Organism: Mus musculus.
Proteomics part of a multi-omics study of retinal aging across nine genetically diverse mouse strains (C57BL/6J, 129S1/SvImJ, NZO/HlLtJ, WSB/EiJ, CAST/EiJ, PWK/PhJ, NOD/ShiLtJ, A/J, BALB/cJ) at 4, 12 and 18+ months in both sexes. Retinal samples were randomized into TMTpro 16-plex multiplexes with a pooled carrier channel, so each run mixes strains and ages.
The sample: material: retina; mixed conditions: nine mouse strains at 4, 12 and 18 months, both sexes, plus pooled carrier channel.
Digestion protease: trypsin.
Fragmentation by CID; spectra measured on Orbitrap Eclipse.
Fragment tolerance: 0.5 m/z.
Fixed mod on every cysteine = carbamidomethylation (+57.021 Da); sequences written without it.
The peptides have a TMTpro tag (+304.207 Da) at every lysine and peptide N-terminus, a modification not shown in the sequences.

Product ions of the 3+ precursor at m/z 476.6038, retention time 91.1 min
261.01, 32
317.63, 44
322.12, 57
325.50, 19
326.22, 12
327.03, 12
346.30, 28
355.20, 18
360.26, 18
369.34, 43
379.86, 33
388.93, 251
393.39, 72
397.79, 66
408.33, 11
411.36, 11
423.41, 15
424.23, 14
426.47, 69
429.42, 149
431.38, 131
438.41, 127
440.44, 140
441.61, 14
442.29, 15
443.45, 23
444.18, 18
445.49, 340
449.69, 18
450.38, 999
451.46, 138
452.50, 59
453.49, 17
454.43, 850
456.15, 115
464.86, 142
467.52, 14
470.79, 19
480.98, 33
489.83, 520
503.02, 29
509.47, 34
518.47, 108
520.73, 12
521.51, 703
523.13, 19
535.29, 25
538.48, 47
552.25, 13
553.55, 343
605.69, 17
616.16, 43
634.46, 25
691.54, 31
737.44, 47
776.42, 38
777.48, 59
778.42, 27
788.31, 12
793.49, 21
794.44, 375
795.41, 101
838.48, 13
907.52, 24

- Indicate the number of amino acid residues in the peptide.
  The peptide is 11 residues long.

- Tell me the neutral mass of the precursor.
  The expression (m/z − 1.00728) × 3 evaluates to 1426.790 Da.

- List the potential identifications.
  FTPSGIAGAFR (99%)

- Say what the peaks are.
  450.38 (y4), 454.43 (b6^2+), 521.51 (y5), 489.83 (b7^2+), 794.44 (b5), 553.55 (b2), 445.49 (b6-H2O^2+), 388.93 (b5-H2O^2+), 429.42 (y9-H2O^2+), 451.46 (y4 iso1), 438.41 (y9^2+), 518.47 (b8^2+), 795.41 (b5 iso1), 393.39 (y3), 737.44 (b4), 691.54 (y7), 346.30 (y7^2+), 634.46 (y6), 907.52 (b6)

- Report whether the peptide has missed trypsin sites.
  None.

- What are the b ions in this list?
  b2, b4, b5, b6, b7 and b8.

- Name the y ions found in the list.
  y3, y4, y5, y6, y7 and y9.